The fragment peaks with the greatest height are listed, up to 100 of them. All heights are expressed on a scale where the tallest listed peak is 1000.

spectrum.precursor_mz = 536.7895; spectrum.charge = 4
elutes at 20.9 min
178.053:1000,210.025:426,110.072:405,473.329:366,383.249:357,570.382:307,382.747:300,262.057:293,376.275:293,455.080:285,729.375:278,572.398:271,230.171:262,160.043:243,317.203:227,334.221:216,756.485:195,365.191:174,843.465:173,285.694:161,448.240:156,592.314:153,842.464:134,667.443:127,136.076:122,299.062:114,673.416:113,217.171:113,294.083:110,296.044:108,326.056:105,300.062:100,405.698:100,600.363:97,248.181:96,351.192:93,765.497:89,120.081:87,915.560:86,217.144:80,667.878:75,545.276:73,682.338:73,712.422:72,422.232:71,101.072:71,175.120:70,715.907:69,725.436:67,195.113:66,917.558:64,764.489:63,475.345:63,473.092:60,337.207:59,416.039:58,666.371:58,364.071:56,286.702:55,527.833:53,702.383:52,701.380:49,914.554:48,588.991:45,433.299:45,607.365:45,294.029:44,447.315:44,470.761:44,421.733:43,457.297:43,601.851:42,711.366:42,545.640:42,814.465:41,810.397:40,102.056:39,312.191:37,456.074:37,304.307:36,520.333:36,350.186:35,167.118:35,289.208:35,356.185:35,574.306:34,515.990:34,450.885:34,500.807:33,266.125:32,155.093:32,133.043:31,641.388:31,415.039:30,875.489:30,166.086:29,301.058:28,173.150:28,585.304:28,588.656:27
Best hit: [TMT6plex]-EADHQPPGHC[Carbamidomethyl]TLPVK[TMT6plex] (0.90)
Mods: a TMT 6/10/11-plex tag on the N-terminus, carbamidomethylation on C10 and a TMT 6/10/11-plex tag on K15
Precursor mass error: +1.8 ppm
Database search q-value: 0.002
Precursor neutral mass: 2143.129 Da
Assignments:
101.072	imm Q
102.056	imm E
110.072	imm H
133.043	imm C(cam)
230.171	cleaved tag
286.702	y3²⁺
376.275	y1
405.698	b5²⁺
475.345	y2
545.276	b3
572.398	y3
667.878	y10²⁺
682.338	b4
810.397	b5

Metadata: Sampled organism(s): Rattus norvegicus. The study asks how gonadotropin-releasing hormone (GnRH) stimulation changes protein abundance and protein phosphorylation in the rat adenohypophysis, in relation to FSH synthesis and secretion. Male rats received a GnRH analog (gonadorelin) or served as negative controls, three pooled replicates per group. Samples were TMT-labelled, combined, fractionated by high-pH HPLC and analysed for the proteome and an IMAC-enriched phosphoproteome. The sample: material: adenohypophysis; multiplexed conditions: negative control and GnRH (gonadorelin) treated. Protease used: trypsin. Fragmentation by HCD; spectra measured on Q Exactive HF.